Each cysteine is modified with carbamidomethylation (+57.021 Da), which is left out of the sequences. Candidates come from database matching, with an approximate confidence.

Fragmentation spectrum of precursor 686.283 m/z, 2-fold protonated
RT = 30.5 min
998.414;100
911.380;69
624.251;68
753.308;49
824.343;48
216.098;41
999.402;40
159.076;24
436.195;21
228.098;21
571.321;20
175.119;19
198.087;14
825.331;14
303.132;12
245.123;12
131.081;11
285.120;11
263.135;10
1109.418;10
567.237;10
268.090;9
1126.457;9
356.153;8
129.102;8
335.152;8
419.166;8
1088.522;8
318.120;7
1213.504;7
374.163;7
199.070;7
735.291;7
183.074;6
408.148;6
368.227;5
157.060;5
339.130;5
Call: ASSQSSAEGMTCR
Reliability: 99%
Modified residues: only the fixed ones
Elemental formula: C50H86N18O23S2
Bond coverage: 11 of 12
Protein: Myomesin 2 (Myom2, A0A8I6AC90)
Position in protein: 116-128
Residues the ladder does not order: A1-S2
Matched peaks:
y9: 998.41
y8: 911.38
y5: 624.25
y6: 753.31
y7: 824.34
SQ internal: 216.10
b2: 159.08
y3: 436.20
b3-H2O: 228.10
y1: 175.12
SQ-H2O internal: 198.09
SSQ internal: 303.13
a2: 131.08
SSQ-H2O internal: 285.12
y10-NH3: 1109.42
y4: 567.24
y10: 1126.46
b4-H2O: 356.15
y2: 335.15
y3-NH3: 419.17
y2-NH3: 318.12
y11: 1213.50
b4: 374.16
y6-H2O: 735.29

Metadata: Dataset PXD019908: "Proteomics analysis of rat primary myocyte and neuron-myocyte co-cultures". The sample is from Rattus norvegicus. Digestion was done with trypsin. Measured on Q Exactive.